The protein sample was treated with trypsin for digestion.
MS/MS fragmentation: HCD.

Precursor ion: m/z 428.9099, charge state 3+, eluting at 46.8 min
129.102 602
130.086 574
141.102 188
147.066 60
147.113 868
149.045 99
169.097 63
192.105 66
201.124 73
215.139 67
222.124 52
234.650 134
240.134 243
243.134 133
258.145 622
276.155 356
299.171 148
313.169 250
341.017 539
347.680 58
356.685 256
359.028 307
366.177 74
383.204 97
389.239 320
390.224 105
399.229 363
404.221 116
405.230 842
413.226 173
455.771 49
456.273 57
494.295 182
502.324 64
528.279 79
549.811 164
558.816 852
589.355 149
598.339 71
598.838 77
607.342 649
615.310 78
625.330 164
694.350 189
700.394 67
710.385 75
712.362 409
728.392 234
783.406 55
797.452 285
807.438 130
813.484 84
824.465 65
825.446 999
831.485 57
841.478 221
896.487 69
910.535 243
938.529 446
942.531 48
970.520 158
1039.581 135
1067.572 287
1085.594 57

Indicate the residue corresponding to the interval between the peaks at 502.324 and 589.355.
The match is serine (S): gap 87.031, residue mass 87.032.

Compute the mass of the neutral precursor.
1283.708 Da [(m/z − 1.00728) × 3].

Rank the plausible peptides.
APERLESLLEK (prob. 99%)

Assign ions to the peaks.
129.102 y1-H2O
130.086 y1-NH3
141.102 a2
147.113 y1
169.097 b2
258.145 y2-H2O
276.155 y2
383.204 PER internal
389.239 y3
405.230 y10+++
494.295 y8++
502.324 y4
528.279 ERLE internal
549.811 y9-H2O++
558.816 y9++
589.355 y5
598.339 y10-H2O++
598.838 y10-H2O++ iso1
607.342 y10++
625.330 PERLE internal
712.362 PERLES internal
783.406 b7
831.485 y7
896.487 b8